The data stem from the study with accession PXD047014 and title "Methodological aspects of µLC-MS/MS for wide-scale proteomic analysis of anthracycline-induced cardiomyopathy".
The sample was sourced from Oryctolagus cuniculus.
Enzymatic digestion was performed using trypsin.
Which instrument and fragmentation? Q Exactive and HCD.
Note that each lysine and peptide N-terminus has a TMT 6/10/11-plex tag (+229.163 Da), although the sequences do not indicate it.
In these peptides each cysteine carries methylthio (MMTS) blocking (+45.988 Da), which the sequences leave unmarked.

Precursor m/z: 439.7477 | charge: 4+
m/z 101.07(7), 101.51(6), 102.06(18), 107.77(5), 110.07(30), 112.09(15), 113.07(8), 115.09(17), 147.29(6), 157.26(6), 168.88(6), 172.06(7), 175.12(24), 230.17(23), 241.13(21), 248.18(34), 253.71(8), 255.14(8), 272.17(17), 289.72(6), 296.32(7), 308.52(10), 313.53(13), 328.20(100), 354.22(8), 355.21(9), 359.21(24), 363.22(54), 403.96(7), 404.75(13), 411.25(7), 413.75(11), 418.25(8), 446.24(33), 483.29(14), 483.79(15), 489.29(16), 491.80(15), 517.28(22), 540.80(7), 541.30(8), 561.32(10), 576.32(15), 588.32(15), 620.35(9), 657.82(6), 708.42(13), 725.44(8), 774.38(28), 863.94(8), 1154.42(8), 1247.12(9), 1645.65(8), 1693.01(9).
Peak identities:
102.06: imm(E)
112.09: imm(R-NH3)
175.12: y1
230.17: whole tag
255.14: y2-NH3
272.17: y2
328.20: y8+++
354.22: y6-H2O++
359.21: b1
363.22: y6++
411.25: y3-NH3
418.25: a2
446.24: b2
483.29: y8-NH3++
483.79: y8-NH3++ 13C
489.29: a3
491.80: y8++
517.28: b3
540.80: y9-NH3++
541.30: y9-NH3++ 13C
576.32: y10-NH3++
588.32: b4
620.35: y11++
708.42: y6-NH3
725.44: y6
774.38: b6
First choice: ESAAADTRPTVRPR [high]
Molecular formula: C70[13C]4H127N24[15N]O24; Calculated mass: 1754.9590 Da; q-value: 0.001; From protein: NADH dehydrogenase [ubiquinone] iron-sulfur protein 3, mitochondrial (NDUFS3, G1SQU6); Position in protein: 36-49; Residues the ladder does not order: A5-D6, T7-R8, P9-R12